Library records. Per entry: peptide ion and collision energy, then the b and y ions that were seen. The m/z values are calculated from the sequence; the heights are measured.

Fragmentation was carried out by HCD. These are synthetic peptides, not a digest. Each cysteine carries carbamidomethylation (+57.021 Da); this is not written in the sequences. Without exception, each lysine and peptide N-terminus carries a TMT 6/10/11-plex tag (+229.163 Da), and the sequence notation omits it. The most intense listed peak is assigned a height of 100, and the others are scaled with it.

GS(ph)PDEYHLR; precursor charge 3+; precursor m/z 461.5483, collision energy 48
175.119 100 y1
287.192 54 b1
288.203 70 y2
294.666 1 y4 2+
425.262 44 y3
454.190 6 b2
588.325 13 y4
666.270 4 b4
717.368 4 y5
832.395 4 y6

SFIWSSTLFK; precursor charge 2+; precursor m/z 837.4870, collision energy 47
317.202 96 b1
376.276 33 y1
464.271 100 b2
523.344 23 y2
577.355 50 b3
636.428 9 y3
737.476 4 y4
763.434 12 b4
824.508 3 y5
850.466 8 b5
911.540 5 y6
937.498 3 b6
1038.546 2 b7
1097.619 2 y7

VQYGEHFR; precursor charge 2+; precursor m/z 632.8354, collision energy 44
175.119 100 y1
322.187 18 y2
329.239 53 b1
457.297 50 b2
459.246 44 y3
472.245 11 b6 2+
588.289 10 y4
620.361 19 b3
645.310 11 y5
677.382 38 b4
806.425 79 b5
808.374 12 y6
936.432 18 y7
943.484 7 b6

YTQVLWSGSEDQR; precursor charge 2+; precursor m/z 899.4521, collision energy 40
175.119 27 y1
303.178 100 y2
393.234 28 b1
418.204 6 y3
494.281 22 b2
547.247 2 y4
622.340 54 b3
634.279 1 y5
691.301 4 y6
721.408 33 b4
778.333 6 y7
834.492 17 b5
964.412 6 y8
1020.572 1 b6
1077.496 5 y9
1107.604 1 b7
1176.564 2 y10
1304.623 1 y11
1405.671 2 y12

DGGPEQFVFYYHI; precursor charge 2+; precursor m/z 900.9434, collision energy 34
269.161 100 y2
345.197 22 b1
402.219 5 b2
432.224 20 y3
459.240 19 b3
556.293 2 b4
595.287 7 y4
685.335 28 b5
742.356 6 y5
813.394 75 b6
835.396 6 b12 2+
960.462 71 b7
1059.531 59 b8
1206.599 49 b9
1342.647 5 y10
1369.663 27 b10
1532.726 14 b11

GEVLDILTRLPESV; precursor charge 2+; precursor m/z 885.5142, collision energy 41
205.118 23 y2
287.192 28 b1
416.234 59 b2
431.214 26 y4
515.303 37 b3
613.869 34 b9 2+
628.387 24 b4
718.937 11 b11 2+
743.414 100 b5
783.459 9 b12 2+
856.498 35 b6
969.582 13 b7
1027.615 42 y9
1142.642 12 y10
1255.726 8 y11

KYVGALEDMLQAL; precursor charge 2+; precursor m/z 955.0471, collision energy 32
132.102 5 y1
203.139 1 y2
331.198 4 y3
545.855 8 b6 2+
587.428 5 b1
610.376 12 b7 2+
667.890 100 b8 2+
733.410 59 b9 2+
750.491 3 b2
789.952 38 b10 2+
849.560 4 b3
853.981 36 b11 2+
889.500 10 b12 2+
906.581 2 b4
977.618 4 b5
1090.703 3 b6
1219.745 2 b7
1334.772 6 b8
1465.812 4 b9
1578.897 3 b10

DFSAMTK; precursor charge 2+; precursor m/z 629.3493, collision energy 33
345.197 100 b1
376.276 52 y1
477.323 45 y2
492.266 36 b2
579.298 32 b3
608.364 40 y3
650.335 46 b4
679.401 31 y4
766.433 51 y5
781.375 38 b5
882.423 18 b6
913.501 49 y6

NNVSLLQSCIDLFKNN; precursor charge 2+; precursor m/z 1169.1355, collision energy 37
344.213 42 b1
458.256 100 b2
557.324 79 b3
604.362 35 y3
644.357 92 b4
751.430 35 y4
757.441 73 b5
864.514 47 y5
870.525 61 b6
979.541 22 y6
998.583 35 b7
1046.087 10 b14 2+
1252.656 6 y8
1339.688 14 y9
1473.757 17 b11

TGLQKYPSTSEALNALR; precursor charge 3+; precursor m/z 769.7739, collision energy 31
175.119 28 y1
288.203 2 y2
331.218 9 b1
359.240 2 y3
388.239 3 b2
473.283 1 y4
493.824 31 b5 2+
501.323 7 b3
575.355 100 b6 2+
579.809 3 y11 2+
586.367 2 y5
623.882 3 b7 2+
629.382 5 b4
657.404 12 y6
661.341 1 y12 2+
667.398 12 b8 2+
717.922 7 b9 2+
761.438 7 b10 2+
786.447 4 y7
825.959 20 b11 2+
839.970 9 y13 2+
861.477 22 b12 2+
873.479 8 y8
903.999 9 y14 2+
918.019 13 b13 2+
960.541 3 y15 2+
974.527 10 y9
975.041 15 b14 2+
989.052 19 y16 2+
1010.559 21 b15 2+
1061.559 7 y10
1067.101 17 b16 2+
1149.703 4 b6
1158.611 56 y11
1321.675 8 y12

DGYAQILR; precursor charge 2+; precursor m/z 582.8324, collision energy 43
175.119 100 y1
288.203 12 y2
345.197 23 b1
401.287 7 y3
402.219 19 b2
529.346 4 y4
565.282 75 b3
600.383 8 y5
636.319 72 b4
764.378 93 b5
820.468 64 y7
877.462 13 b6

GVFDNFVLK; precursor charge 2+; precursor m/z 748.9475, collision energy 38
287.192 54 b1
376.276 100 y1
386.260 61 b2
489.360 54 y2
533.328 16 b3
588.428 21 y3
648.355 65 b4
735.497 11 y4
762.398 28 b5
849.540 27 y5
909.467 31 b6
964.567 9 y6
1008.535 26 b7
1111.635 11 y7
1121.619 11 b8
1210.703 1 y8

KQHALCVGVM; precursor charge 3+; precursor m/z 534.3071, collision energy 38
150.058 48 y1
249.127 7 y2
294.218 2 b1 2+
358.247 6 b2 2+
426.776 57 b3 2+
462.295 100 b4 2+
518.837 92 b5 2+
587.428 3 b1
598.852 78 b6 2+
648.387 15 b7 2+
676.897 49 b8 2+
715.487 2 b2
726.432 1 b9 2+
852.546 2 b3
923.583 2 b4
1036.667 1 b5